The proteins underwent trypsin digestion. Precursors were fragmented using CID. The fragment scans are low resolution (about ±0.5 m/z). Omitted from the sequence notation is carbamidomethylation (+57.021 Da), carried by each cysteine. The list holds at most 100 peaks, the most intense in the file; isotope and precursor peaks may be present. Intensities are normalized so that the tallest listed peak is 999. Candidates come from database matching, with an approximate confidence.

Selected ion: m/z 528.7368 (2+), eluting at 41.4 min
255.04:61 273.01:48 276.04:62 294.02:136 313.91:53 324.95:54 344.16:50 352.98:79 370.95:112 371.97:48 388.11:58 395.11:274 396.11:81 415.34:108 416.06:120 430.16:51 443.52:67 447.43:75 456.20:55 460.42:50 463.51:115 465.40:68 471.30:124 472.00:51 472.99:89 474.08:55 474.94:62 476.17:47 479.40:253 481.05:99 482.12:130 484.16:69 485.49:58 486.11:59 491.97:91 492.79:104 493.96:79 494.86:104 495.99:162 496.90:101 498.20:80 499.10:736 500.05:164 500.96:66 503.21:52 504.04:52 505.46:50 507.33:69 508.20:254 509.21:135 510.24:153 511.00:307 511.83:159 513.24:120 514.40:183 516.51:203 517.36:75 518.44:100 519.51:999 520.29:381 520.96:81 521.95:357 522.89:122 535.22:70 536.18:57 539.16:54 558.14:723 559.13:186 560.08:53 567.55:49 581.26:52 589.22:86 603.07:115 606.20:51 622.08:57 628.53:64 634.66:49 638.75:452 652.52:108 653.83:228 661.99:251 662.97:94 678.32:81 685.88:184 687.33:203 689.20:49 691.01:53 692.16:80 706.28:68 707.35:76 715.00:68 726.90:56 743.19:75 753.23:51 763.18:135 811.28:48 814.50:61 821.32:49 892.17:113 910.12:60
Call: [Gln->pyro-Glu]-QDSGQYTFK
Match confidence: near certain, 99%
Competing matches: none close
PTMs: cyclisation to pyroglutamate on the N-terminus; Elemental formula: C47H65N11O17; Calculated monoisotopic mass: 1055.4560 Da; Matched intensity: 32%; Backbone bonds with an ion: 5 of 8; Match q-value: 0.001; Precursor neutral mass: 1055.459 Da; Residues the ladder does not order: Q1-S3, F8-K9
What each peak is:
* 276.04 = y2-H2O
* 294.02 = y2
* 313.91 = b3
* 352.98 = b4-H2O
* 370.95 = b4
* 395.11 = y3
* 396.11 = y3 isotope
* 481.05 = b5-H2O
* 499.10 = b5
* 500.05 = b5 isotope
* 519.51 = prec-H2O++
* 558.14 = y4
* 559.13 = y4 isotope
* 743.19 = y6
* 763.18 = b7
* 892.17 = b8-H2O